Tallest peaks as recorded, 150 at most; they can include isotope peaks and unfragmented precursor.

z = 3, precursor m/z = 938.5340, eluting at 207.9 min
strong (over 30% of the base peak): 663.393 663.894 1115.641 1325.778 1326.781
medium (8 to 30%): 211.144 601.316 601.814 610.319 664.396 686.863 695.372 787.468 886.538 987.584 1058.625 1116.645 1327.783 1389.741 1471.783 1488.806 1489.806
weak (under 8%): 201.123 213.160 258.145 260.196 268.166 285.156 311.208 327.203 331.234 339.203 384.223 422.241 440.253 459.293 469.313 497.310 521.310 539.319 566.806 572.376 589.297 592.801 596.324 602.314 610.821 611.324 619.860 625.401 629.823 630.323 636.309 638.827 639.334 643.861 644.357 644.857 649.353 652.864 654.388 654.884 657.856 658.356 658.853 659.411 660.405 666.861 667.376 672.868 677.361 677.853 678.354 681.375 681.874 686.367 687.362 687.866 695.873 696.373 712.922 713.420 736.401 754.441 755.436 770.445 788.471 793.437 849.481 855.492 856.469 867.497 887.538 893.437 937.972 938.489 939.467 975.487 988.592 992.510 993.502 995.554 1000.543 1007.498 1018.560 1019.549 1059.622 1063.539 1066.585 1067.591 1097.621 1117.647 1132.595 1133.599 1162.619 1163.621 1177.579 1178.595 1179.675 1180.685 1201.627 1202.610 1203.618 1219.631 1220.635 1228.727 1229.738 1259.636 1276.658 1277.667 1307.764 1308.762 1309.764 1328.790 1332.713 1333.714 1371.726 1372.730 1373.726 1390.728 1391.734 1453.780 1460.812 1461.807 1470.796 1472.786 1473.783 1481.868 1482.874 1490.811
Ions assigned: none
Candidates, best first: no confident match
Neutral mass: 2812.580 Da

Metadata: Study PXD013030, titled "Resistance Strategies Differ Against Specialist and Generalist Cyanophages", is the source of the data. Proteins extracted in 2% SDC with sonication, reduced, alkylated and digested twice with trypsin, desalted on C18 tips; label-free reverse-phase nanoLC (180 min gradient) on a Q Exactive Plus, positive mode, top-10 HCD. Sample conditions: organism: Synechococcus; treatment: cyanophage infection. Cleaved with trypsin. The data were collected using HCD fragmentation.